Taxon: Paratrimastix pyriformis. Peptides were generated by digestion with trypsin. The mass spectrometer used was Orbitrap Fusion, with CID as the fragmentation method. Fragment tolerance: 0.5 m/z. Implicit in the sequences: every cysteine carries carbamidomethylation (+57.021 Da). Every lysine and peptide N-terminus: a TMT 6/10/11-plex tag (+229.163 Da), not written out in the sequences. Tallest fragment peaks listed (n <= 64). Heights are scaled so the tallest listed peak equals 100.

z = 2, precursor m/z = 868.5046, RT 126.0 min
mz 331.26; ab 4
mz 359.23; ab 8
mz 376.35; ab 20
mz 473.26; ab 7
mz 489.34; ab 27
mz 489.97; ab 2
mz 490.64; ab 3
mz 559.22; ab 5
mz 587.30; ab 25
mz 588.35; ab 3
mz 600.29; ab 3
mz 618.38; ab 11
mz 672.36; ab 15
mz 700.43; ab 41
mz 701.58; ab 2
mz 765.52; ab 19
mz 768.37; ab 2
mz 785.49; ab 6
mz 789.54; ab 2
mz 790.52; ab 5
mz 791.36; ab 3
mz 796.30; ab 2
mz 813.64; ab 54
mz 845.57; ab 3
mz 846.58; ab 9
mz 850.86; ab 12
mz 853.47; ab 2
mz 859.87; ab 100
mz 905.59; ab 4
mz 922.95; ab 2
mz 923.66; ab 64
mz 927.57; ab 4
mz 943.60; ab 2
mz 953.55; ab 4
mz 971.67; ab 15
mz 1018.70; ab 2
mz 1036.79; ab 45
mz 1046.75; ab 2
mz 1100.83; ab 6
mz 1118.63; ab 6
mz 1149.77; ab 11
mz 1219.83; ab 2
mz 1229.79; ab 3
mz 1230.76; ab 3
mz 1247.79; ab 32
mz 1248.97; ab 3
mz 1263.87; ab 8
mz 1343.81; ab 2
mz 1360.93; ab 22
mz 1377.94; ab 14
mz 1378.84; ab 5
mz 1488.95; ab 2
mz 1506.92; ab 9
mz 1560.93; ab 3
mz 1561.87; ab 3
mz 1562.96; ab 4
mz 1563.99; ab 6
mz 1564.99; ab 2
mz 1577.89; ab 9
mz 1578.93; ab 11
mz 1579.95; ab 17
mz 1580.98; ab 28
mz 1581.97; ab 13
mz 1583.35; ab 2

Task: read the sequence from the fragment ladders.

The precursor appears at m/z 868.5046 with charge 2+; its neutral mass is 1734.995 Da.

y ladder from the C-terminus, baseline water + proton = 19.018:
y1 376.35: +357.33 = K(+229.16)
y2 489.34: +112.99 = L/I
y3 618.38: +129.04 = E
y4 765.52: +147.14 = F
y6 923.66: +158.14 = a gap consistent with A + S, or G + T
y7 1036.79: +113.13 = L/I
y8 1149.77: +112.98 = L/I
y9 1263.87: +114.10 = N
y10 1377.94: +114.07 = N
Step from the final y ion to the whole peptide (MH+): 358.06 = E with the terminal +229.16

b ions, from the N-terminus, starting at a proton (1.007):
b2 473.26: +472.25 = a gap consistent with D + Q, or E + N, or G + W, or R + S, after taking off the terminal +229.16
b3 587.30: +114.04 = N
b4 700.43: +113.13 = L/I
b5 813.64: +113.21 = L/I
b7 971.67: +158.03 = a gap consistent with A + S, or G + T
b8 1118.63: +146.96 = F
b9 1247.79: +129.16 = E
Whole peptide (MH+, less water) minus the last b ion: 470.20 = a gap consistent with K(+229.16) + L/I

The steps fix ENNLL[158.03]FELK, where a mass stands for residues that they leave open. Each L may be isoleucine.

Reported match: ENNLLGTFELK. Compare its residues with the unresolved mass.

158.03 = GT (calculated 158.069)
Whole peptide: calculated 1734.992 Da, measured 1734.995.

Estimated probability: 99%
Annotation:
mz,ion
376.35,y1+ +K
489.34,y2+ +L
618.38,y3+ +E
765.52,y4+ +F
923.66,y6+ +GT
1036.79,y7+ +L
1149.77,y8+ +L
1263.87,y9+ +N
1377.94,y10+ +N
473.26,b2+ +EN
587.30,b3+ +N
700.43,b4+ +L
813.64,b5+ +L
971.67,b7+ +GT
1118.63,b8+ +F
1247.79,b9+ +E
905.59,y6-H2O+
1018.70,y7-H2O+
853.47,b6-NH3+
953.55,b7-H2O+
1100.83,b8-H2O+
1229.79,b9-H2O+
1230.76,b9-NH3+
1343.81,b10-NH3+
331.26,a1+
559.22,a3+
672.36,a4+
785.49,a5+
943.60,a7+
1360.93,b10+ or y10-NH3+
859.87,prec-H2O++
588.35,b3+ isotope
701.58,b4+ isotope
1248.97,b9+ isotope
1378.84,y10+ isotope